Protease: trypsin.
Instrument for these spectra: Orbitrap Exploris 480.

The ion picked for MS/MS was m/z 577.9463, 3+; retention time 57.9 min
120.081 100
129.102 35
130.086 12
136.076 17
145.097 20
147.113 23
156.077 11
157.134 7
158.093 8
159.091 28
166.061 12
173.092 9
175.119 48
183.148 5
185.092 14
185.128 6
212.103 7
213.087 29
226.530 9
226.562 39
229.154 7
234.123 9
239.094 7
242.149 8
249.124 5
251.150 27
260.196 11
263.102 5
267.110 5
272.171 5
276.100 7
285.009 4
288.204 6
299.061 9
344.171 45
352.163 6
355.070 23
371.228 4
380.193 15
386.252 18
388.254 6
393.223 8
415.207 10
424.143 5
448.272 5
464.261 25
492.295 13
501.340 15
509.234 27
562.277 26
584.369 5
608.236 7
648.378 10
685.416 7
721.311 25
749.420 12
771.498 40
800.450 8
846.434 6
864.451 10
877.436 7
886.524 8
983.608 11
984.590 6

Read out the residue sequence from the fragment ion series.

The precursor's neutral mass is 1730.817 Da, given m/z 577.9463 and charge 3+.

y fragments, read from the C-terminus, starting with one water and one proton (19.018):
y1 147.113: +128.095 = K
y2 260.196: +113.083 = L/I
y3 388.254: +128.058 = Q
y4 501.340: +113.086 = L/I
y5 648.378: +147.038 = M(+15.99)
y6 749.420: +101.042 = T
y7 864.451: +115.031 = D
Taking the last y ion from MH+ leaves 867.37 = unidentified residues

b ions read from the N-terminal end; the starting point is a proton (1.007):
b2 251.150: +250.143 = possibly H + L/I
b3 380.193: +129.043 = E
b4 509.234: +129.041 = E
b6 721.311: +212.077 = possibly D + P

From b 721.311, y 864.451 and the neutral mass: 147.07 = F

Sequence with mass gaps: [250.143 Da]EE[212.077 Da]FDTM(+15.99)LQLK. Each L may be isoleucine.

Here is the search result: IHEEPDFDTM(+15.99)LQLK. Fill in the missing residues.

The gap of 250.143 is IH, calculated 250.143.
The gap of 212.077 is PD, calculated 212.080.
Total: 1730.819 Da calculated, 1730.817 Da from the precursor.

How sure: 99%
Peaks accounted for: 147.113: y(1) +K | 260.196: y(2) +L | 388.254: y(3) +Q | 501.340: y(4) +L | 648.378: y(5) +M(+15.99) | 749.420: y(6) +T | 864.451: y(7) +D | 251.150: b(2) +IH | 380.193: b(3) +E | 509.234: b(4) +E | 721.311: b(6) +PD | 129.102: y(1)-18 | 130.086: y(1)-17 | 371.228: y(3)-17 | 800.450: y(7)-64 | 846.434: y(7)-18 | 120.081: immonium F